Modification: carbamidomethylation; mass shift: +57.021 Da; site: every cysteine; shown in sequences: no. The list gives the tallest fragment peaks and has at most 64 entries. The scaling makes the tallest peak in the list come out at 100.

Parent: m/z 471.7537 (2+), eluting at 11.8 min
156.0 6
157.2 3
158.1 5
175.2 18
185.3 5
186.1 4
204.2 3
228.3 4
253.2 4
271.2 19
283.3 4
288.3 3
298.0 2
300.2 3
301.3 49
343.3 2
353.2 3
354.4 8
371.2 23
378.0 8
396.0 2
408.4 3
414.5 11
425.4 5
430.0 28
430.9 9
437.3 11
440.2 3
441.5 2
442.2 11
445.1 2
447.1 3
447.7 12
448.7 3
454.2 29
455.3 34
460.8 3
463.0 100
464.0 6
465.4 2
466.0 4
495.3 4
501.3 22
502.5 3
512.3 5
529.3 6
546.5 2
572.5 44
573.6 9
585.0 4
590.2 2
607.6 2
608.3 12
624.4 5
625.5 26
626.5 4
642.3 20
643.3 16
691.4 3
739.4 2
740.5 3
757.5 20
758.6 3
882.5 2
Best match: ANNAASLPGK, probability 0.99
Formula: C39H67N13O14; Bond coverage: 7 of 9; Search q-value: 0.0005; Observed mass: 941.493 Da; Stretches of unproven order: A1-N2, G9-K10
Matched peaks: 463.0 -> precursor-H2O++, 301.3 -> y3, 572.5 -> y6, 625.5 -> y7-H2O or b7-NH3, 371.2 -> b4, 501.3 -> y5, 642.3 -> b7, 757.5 -> y8, 442.2 -> b5, 414.5 -> y4, 573.6 -> y6 iso1, 354.4 -> b4-NH3, 529.3 -> b6, 624.4 -> b7-H2O, 158.1 -> a2, 512.3 -> b6-NH3, 758.6 -> y8 iso1, 740.5 -> y8-NH3, 300.2 -> b3, 502.5 -> y5 iso1, 353.2 -> b4-H2O, 204.2 -> y2, 343.3 -> a4

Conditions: Sample details: organism: Glycine max. Cleavage enzyme: trypsin. Note that the instrument was LTQ Orbitrap. Fragments were measured at unit resolution, so match them within 0.5 m/z.